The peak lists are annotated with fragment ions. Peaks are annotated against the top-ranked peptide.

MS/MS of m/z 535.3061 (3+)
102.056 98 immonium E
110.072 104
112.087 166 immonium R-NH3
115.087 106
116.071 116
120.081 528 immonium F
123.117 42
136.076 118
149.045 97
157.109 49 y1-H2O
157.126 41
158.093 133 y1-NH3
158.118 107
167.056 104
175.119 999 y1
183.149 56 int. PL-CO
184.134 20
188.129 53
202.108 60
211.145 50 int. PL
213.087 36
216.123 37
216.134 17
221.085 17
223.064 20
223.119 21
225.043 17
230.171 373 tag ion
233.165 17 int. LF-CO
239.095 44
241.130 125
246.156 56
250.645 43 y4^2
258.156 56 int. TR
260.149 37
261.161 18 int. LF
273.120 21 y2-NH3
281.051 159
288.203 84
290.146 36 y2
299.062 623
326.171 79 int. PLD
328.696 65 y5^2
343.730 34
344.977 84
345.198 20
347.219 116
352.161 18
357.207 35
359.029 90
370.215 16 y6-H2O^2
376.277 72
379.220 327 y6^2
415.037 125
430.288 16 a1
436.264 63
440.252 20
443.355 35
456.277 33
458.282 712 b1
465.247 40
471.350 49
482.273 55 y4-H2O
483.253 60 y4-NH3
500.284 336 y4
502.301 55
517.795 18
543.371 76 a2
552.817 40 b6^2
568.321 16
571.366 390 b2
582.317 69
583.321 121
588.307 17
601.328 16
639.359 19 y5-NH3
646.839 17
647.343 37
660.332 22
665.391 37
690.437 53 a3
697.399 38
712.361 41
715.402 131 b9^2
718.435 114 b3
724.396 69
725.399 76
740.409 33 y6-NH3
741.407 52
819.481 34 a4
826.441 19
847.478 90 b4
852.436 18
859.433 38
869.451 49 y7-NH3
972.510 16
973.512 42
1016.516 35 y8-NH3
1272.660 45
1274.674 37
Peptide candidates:
* [+229.1629]-K[+100.0160]LFETRPLDR	90%
PTMs: a TMT 6/10/11-plex tag on the N-terminus and succinylation on K1 | Theoretical neutral mass: 1602.8932 Da | Mass error: +2.0 ppm | Bonds covered: 8 of 9 | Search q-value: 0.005 | Protein match: Xin actin-binding repeat-containing protein 1 (Xirp1, O70373) | Protein positions: 193-202 | Protein's organism: Mus musculus | Observed mass: 1602.896 Da

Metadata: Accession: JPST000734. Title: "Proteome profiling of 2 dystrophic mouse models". The biological material was derived from Mus musculus. Enzyme used for proteolysis: trypsin. The instrument in this experiment was Q Exactive; ions were fragmented by HCD.